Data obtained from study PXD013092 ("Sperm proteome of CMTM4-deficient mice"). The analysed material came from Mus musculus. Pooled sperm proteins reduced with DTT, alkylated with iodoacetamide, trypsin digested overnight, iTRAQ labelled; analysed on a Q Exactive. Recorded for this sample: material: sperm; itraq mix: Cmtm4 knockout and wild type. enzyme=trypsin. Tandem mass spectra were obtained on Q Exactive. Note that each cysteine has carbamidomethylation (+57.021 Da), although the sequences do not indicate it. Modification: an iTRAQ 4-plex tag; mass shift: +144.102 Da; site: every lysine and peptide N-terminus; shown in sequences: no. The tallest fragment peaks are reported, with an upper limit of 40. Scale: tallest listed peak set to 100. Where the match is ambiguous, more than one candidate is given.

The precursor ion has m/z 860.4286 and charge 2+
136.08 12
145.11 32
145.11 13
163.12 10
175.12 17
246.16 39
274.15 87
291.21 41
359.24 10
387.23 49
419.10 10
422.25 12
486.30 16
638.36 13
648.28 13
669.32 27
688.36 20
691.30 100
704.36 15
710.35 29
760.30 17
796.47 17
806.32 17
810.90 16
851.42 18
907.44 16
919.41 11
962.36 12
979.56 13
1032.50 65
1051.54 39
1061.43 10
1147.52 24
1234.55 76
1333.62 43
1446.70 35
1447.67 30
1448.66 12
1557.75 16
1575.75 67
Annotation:
  145.11 cleaved tag
  246.16 a1
  274.15 b1
  291.21 y1
  359.24 a2
  387.23 b2
  422.25 y2
  486.30 b3
  669.32 y4
  688.36 b5
  806.32 y5
  851.42 precursor-H2O++
  919.41 y6
  1032.50 y7
  1051.54 b8
  1147.52 y8
  1234.55 y9
  1333.62 y10
  1446.70 y11
Sequence: EIVSDLIDSCMK plus a sodium ion in place of a proton (+21.982 Da), site not determined (confidence 90%)